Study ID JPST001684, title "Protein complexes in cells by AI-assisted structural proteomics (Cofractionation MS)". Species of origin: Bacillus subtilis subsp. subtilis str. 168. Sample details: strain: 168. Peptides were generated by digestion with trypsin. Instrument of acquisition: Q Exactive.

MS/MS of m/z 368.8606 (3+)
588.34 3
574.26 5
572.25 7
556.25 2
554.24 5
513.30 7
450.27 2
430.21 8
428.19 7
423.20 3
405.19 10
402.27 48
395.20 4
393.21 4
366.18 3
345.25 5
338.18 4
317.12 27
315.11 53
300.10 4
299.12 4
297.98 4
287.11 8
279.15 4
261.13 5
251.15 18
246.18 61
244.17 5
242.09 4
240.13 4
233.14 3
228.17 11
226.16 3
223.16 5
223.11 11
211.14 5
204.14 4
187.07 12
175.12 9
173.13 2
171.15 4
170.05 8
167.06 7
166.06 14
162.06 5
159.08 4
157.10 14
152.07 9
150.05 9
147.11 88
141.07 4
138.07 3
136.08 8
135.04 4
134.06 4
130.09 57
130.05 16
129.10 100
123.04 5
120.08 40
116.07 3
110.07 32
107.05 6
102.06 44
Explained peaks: 129.10 y1-H2O | 147.11 y1 | 246.18 y2 | 130.09 y1-NH3 | 402.27 y4 | 102.06 imm(E) | 110.07 imm(H) | 317.12 b2 | 157.10 internal GV | 187.07 internal GE | 228.17 y2-H2O | 136.08 imm(Y) | 430.21 b3 | 513.30 y5-H2O | 345.25 y3 | 574.26 b5 | 159.08 internal GE-CO | 299.12 b2-H2O | 588.34 y6 | 556.25 b5-H2O | 173.13 y3^2
Call: YH[+15.9949]LSGEGVVK (likely)